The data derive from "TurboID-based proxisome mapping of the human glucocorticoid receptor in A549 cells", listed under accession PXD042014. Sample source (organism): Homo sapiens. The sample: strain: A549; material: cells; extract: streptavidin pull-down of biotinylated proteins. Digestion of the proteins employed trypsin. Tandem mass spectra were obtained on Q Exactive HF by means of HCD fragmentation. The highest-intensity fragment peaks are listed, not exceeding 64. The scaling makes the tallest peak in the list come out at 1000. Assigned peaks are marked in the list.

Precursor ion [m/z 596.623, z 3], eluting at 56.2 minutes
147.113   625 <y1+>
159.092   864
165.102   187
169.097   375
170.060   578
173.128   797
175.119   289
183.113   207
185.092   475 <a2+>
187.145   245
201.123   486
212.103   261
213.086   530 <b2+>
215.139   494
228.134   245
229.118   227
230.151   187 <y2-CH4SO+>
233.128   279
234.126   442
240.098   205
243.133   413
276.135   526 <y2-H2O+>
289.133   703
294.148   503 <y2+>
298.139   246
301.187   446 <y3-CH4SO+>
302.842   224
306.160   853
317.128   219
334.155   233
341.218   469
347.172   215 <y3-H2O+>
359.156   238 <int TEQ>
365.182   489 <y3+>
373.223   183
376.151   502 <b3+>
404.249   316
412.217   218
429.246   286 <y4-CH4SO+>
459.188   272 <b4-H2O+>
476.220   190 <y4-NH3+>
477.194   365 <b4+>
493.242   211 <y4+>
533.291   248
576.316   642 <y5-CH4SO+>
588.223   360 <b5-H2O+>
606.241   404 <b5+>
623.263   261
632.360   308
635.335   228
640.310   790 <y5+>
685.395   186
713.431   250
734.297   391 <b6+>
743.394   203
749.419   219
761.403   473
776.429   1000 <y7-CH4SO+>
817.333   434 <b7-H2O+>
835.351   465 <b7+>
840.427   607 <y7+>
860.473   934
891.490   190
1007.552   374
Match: DPYTEQTISLFQAM[+15.9949]K (95%)
Modified residues: oxidation on M14
Formula: C79H122N18O27S
Matched intensity: 44%
Measured neutral mass: 1786.847 Da
Order not shown by the fragments: D1-P2, S9-L10